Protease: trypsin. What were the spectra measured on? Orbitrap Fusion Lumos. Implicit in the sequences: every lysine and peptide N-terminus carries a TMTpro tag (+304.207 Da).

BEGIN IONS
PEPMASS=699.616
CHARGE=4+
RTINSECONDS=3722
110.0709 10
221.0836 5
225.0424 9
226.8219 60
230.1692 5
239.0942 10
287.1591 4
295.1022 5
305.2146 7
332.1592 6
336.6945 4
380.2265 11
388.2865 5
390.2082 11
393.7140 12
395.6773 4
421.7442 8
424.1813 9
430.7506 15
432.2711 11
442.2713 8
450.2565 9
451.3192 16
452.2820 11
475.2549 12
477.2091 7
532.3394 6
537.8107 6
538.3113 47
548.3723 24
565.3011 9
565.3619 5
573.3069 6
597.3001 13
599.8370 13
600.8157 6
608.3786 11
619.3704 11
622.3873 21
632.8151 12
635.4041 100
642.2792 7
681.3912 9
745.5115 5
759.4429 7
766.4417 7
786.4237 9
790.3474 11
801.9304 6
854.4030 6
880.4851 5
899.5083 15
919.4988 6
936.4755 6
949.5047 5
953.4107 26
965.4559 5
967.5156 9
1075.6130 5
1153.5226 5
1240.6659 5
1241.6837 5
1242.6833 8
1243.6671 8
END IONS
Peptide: FIGHTM[+15.9949]ADAMPLDPDKNAAR
How sure: 99%
Calculated monoisotopic mass: 2794.4392 Da
Backbone bonds with an ion: 9 of 19
Order not fixed by the main ion series: M6-D8, M10-D13, P14-D15, K16-R20
Peak labels:
- 432.2711: y5(2+)
- 1075.6130: y7
- 538.3113: y7(2+)
- 801.9304: y12(2+)
- 452.2820: b1
- 565.3619: b2
- 622.3873: b3
- 759.4429: b4
- 380.2265: b4(2+)
- 430.7506: b5(2+)
- 597.3001: b8(2+)
- 632.8151: b9(2+)
- 421.7442: b5-H2O(2+)
- 110.0709: Imm-H
- 305.2146: cleaved tag